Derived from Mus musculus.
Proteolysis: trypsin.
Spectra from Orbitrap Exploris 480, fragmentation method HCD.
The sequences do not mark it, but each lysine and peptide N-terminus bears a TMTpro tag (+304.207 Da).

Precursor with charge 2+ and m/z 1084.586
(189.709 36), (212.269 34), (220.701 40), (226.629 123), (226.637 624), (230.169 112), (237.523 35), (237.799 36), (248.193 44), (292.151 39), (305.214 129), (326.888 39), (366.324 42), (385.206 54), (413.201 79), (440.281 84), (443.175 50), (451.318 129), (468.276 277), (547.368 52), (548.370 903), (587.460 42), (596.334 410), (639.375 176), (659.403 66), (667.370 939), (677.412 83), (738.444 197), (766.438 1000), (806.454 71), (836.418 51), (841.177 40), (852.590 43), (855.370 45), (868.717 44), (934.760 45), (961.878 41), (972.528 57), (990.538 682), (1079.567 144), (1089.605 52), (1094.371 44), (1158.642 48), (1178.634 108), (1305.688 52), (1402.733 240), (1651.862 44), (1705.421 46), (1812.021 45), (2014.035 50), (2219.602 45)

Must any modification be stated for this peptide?
No, nothing to report.

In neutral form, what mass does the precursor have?
2167.157 Da, which is the difference m/z − 1.00728 multiplied by 2.

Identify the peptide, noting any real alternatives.
YQAVPSEVPSEEPK 99%

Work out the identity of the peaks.
305.214 (cleaved tag) | 413.201 (internal-VPSE) | 440.281 (a1) | 443.175 (internal-PSEE) | 451.318 (y1) | 468.276 (b1) | 548.370 (y2) | 596.334 (b2) | 639.375 (a3) | 659.403 (y3-H2O) | 667.370 (b3) | 677.412 (y3) | 738.444 (a4) | 766.438 (b4) | 806.454 (y4) | 972.528 (y6-H2O) | 990.538 (y6) | 1079.567 (b7) | 1089.605 (y7) | 1178.634 (b8) | 1305.688 (y9) | 1402.733 (y10)

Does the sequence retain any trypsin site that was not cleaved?
None present.

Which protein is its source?
Eukaryotic translation initiation factor 2A (Eif2a, Q8BJW6), residues 428 to 441.

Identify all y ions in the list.
y1, y2, y3, y4, y6, y7, y9 and y10.

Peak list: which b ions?
b1, b2, b3, b4, b7 and b8.